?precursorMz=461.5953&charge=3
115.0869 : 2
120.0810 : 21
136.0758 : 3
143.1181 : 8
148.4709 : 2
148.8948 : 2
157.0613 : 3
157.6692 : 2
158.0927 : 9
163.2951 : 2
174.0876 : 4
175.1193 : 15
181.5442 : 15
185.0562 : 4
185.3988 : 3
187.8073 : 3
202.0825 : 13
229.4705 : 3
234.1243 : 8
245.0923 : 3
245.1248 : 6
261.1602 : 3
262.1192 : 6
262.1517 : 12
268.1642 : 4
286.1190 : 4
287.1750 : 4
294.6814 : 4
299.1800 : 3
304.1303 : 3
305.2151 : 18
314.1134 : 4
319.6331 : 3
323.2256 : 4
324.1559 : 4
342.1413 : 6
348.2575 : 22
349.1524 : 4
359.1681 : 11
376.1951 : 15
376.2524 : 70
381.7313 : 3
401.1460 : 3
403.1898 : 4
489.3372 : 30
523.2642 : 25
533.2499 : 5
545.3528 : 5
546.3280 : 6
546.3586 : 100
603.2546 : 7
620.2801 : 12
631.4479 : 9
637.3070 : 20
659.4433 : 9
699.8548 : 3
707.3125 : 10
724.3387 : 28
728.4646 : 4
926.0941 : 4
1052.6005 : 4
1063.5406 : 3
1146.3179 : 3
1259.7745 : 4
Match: (+304.21)-ALGLSNFNSR (99%)
PTMs: a TMTpro tag on the N-terminus; Intensity explained: 76%; Bond coverage: 9 of 9; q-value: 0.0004; Source protein: Aldo-keto reductase family 1 member A1 (Akr1a1, Q9JII6); Organism: Mus musculus; Residues the ladder does not order: none
Fragment matches:
  546.3586 b3+
  376.2524 b1+
  489.3372 b2+
  724.3387 y6+
  523.2642 y4+
  348.2575 a1+
  120.0810 immonium F
  637.3070 y5+
  305.2151 cleaved tag
  175.1193 y1+
  376.1951 y3+
  202.0825 SN internal
  620.2801 y5-NH3+
  262.1517 y2+
  359.1681 y3-NH3+
  707.3125 y6-NH3+
  631.4479 a4+
  659.4433 b4+
  158.0927 y1-NH3+
  234.1243 NF-CO internal
  245.1248 y2-NH3+
  262.1192 NF internal
  349.1524 SNF internal
  728.4646 b5-H2O+
  174.0876 SN-CO internal

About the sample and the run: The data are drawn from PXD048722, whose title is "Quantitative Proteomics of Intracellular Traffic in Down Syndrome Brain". The sample is from Mus musculus. Sample conditions: strain: Ts65Dn x B6C3F1 offspring; material: cerebral cortex synaptic fraction; extract: Triton-insoluble synaptic fraction. Proteolysis was carried out with trypsin. Spectra were acquired on Orbitrap Fusion.